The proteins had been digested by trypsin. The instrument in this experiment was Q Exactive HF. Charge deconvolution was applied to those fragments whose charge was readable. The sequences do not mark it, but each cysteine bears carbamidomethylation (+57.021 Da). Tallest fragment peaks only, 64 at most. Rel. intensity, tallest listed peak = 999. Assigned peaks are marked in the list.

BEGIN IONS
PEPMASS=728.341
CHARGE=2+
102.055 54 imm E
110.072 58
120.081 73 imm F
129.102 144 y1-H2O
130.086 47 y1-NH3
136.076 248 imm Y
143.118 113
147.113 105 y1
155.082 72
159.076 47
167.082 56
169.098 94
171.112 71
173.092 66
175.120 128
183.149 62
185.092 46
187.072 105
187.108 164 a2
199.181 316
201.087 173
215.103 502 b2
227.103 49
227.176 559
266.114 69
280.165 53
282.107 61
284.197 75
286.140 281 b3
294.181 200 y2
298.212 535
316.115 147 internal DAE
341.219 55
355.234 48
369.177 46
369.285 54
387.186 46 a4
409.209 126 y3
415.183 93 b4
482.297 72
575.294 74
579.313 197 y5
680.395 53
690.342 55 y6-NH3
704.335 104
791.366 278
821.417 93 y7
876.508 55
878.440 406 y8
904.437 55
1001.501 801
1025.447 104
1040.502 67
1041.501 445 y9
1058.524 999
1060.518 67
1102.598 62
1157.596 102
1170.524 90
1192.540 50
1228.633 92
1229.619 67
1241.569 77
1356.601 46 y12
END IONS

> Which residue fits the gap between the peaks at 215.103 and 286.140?
A difference of 71.037 is observed; it matches alanine (A), residue mass 71.037.

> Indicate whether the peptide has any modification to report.
Modifications to report: none.

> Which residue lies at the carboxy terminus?
K (lysine).

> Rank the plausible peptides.
1. VDAEYGNQGLDFK: 99%

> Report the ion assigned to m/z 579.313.
The peak at m/z 579.313 belongs to y5, i.e. the last 5 residues (GLDFK), charge 1+.

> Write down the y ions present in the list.
y1, y2, y3, y5, y7, y8, y9 and y12.

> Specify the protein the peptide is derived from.
Trehalase (SMACR_04377, A0A8S8ZK28), residues 678 to 690.